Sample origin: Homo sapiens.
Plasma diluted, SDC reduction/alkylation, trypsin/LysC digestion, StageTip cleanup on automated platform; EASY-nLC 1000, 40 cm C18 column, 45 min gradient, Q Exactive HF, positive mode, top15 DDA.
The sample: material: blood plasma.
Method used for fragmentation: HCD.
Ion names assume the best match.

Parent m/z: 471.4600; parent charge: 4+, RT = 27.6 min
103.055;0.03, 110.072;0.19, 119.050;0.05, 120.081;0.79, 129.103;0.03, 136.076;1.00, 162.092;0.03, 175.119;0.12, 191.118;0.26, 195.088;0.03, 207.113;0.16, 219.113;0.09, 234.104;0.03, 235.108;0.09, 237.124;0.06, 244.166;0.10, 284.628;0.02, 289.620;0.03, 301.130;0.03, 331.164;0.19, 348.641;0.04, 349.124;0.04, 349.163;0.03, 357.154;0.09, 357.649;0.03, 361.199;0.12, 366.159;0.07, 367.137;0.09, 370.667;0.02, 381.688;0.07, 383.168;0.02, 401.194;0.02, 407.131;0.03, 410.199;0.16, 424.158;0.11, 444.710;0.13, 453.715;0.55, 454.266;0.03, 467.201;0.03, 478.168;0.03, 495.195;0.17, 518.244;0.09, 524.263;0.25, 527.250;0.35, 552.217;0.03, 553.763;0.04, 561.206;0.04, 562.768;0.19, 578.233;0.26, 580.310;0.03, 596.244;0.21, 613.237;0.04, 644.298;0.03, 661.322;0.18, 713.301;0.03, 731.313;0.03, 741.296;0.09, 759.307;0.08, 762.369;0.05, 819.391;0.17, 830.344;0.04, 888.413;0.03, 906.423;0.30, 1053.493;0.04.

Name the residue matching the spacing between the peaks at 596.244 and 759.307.
Spacing 163.063 -> tyrosine (Y), residue mass 163.063.

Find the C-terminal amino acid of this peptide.
Arginine [R].

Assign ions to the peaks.
110.07 = H immonium; 120.08 = F immonium; 136.08 = Y immonium; 175.12 = y1; 191.12 = int. AF-CO; 195.09 = int. HG; 207.11 = int. YA-CO; 219.11 = int. AF; 235.11 = int. YA; 289.62 = b6-H2O^2; 301.13 = int. HY; 331.16 = y4^2; 349.12 = b3-H2O; 361.20 = y2; 367.14 = b3; 381.69 = y5^2; 383.17 = int. SGTH; 401.19 = y6-H2O^2; 407.13 = b4-NH3; 410.20 = y6^2; 424.16 = b4; 444.71 = y7-H2O^2; 453.72 = y7^2; 467.20 = prec-NH3^4; 478.17 = b5-NH3; 495.20 = b5; 518.24 = y8-H2O^2; 524.26 = y3; 527.25 = y8^2; 553.76 = y9-H2O^2; 562.77 = y9^2; 578.23 = b6-H2O; 596.24 = b6; 644.30 = y10^2; 661.32 = y4; 731.31 = a7; 741.30 = b7-H2O; 759.31 = b7; 762.37 = y5; 819.39 = y6; 830.34 = b8; 888.41 = y7-H2O; 906.42 = y7; 1053.49 = y8

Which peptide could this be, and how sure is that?
DNHGATYAFSGTHYWR
Match confidence: highly likely, 90%

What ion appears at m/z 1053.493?
The annotation at m/z 1053.493 is y8, which stands for the last 8 residues (FSGTHYWR), charge 1+.

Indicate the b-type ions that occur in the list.
b3, b4, b5, b6, b7 and b8.

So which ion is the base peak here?
At m/z 136.076: Y immonium, corresponding to the immonium ion of tyrosine.